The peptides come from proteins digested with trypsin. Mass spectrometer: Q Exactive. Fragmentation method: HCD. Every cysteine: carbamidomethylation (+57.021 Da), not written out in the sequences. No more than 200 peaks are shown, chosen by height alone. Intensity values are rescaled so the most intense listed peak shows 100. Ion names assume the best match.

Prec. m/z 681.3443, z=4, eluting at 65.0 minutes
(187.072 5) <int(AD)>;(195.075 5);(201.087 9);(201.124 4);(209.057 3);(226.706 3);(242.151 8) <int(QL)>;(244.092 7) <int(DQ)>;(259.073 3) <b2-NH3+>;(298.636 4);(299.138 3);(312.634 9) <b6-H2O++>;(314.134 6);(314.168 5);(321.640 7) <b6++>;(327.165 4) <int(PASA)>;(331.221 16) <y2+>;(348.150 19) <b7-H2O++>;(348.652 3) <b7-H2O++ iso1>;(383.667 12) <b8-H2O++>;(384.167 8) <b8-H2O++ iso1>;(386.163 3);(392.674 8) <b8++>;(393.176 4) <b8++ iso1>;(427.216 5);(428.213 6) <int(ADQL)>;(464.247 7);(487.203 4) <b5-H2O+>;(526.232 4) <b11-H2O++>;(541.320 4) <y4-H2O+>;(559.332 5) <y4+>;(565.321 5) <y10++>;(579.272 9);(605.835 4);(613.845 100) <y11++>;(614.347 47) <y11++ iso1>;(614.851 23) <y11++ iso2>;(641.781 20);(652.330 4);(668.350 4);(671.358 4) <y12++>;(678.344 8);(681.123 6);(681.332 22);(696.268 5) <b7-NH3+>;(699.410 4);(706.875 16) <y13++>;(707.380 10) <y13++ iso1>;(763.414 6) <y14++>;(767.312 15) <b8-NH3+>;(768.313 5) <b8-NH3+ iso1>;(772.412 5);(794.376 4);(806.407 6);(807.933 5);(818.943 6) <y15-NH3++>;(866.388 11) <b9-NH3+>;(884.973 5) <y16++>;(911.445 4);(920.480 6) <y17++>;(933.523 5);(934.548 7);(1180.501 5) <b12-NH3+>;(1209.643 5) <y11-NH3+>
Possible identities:
1. QM[Oxidation]GATHAAVADQLADPASAILDIDRR | highly likely
PTMs: oxidation on M2; Formula: C113H188N36O40S; Monoisotopic mass: 2721.3504 Da; Precursor neutral mass: 2721.348 Da; Residues the ladder does not order: Q1-H6, D11-Q12, A17-D22, I23-D24